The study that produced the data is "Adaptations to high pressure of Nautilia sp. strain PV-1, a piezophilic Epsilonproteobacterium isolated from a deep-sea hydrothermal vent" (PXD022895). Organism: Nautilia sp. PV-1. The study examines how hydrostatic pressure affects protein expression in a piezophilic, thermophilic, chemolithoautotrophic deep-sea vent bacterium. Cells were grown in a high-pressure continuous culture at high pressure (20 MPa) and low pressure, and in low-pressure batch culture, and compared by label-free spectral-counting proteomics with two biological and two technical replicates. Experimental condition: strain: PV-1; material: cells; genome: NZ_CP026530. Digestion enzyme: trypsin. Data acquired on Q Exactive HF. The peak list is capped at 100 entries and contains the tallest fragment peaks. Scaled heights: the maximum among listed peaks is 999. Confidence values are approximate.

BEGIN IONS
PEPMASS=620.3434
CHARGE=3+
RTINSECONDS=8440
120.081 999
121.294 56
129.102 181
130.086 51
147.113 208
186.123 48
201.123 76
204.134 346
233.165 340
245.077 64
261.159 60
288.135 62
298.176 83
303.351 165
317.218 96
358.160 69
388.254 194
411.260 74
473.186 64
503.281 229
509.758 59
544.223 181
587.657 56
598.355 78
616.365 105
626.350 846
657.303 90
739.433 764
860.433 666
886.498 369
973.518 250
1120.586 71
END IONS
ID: KEAPSIIFIDEIDAIGK, high
Mods: none
Formula: C85H139N19O27
Theoretical neutral mass: 1858.0088 Da
Source protein: ATP-dependent zinc metalloprotease FtsH (ftsH, B9L7G5)
Order not fixed by the main ion series: K1-I6, D10-E11
Identified fragments:
  120.081 imm. F
  129.102 y1-H2O
  130.086 y1-NH3
  147.113 y1
  186.123 y2-H2O
  201.123 int. SI
  204.134 y2
  233.165 int. IF-CO
  245.077 int. DE
  261.159 int. IF
  298.176 int. PSI
  317.218 y3
  358.160 int. IDE
  388.254 y4
  411.260 int. PSII
  473.186 int. DEID
  503.281 y5
  598.355 y6-H2O
  616.365 y6
  626.350 b6
  739.433 b7
  860.433 y8
  886.498 b8
  973.518 y9
  1120.586 y10